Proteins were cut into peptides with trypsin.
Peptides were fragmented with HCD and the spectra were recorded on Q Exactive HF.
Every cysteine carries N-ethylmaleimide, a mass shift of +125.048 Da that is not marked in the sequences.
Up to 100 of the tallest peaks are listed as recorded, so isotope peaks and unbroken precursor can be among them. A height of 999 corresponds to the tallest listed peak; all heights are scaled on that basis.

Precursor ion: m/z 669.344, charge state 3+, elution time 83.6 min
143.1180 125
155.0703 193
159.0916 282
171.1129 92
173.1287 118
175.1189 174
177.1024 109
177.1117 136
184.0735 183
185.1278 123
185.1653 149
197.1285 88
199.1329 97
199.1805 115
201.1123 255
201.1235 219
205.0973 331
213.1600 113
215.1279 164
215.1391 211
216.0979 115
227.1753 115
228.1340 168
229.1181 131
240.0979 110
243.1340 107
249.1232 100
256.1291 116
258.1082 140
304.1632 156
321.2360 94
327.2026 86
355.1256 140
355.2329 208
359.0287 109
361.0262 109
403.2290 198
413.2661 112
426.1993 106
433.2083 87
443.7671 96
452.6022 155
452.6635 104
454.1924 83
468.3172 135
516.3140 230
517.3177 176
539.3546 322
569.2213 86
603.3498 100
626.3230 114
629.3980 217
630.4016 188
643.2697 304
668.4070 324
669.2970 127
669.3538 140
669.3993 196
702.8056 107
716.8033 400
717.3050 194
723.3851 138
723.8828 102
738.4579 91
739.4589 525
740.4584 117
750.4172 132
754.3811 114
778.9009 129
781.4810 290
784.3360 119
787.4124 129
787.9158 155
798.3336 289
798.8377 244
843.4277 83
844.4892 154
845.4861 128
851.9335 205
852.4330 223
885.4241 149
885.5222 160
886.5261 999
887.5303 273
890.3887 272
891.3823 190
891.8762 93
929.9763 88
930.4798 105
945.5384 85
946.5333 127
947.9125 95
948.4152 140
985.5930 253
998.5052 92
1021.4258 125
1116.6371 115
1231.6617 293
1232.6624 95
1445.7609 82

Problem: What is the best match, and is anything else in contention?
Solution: FGVEQDVDMVFASFIR[Label:13C(6)15N(4)]K[Label:13C(6)15N(2)]
Assignment confidence: near certain, 99%
Close rivals: none

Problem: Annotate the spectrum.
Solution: 886.5261: y7 | 739.4589: y6 | 205.0973: b2 | 1231.6617: y10 | 887.5303: y7 isotope | 890.3887: b8 | 985.5930: y8 | 852.4330: y14++ isotope | 851.9335: y14++ | 304.1632: b3 | 787.9158: y13++ isotope | 723.3851: y12++ | 778.9009: y13-NH3++ | 787.4124: y13++ | 1021.4258: b9 | 740.4584: y6 isotope | 1116.6371: y9 | 177.1024: a2 | 930.4798: y16++ isotope | 723.8828: y12++ isotope | 443.7671: y7++ | 1232.6624: y10 isotope | 321.2360: y2 | 929.9763: y16++ | 433.2083: b4 | 1445.7609: y12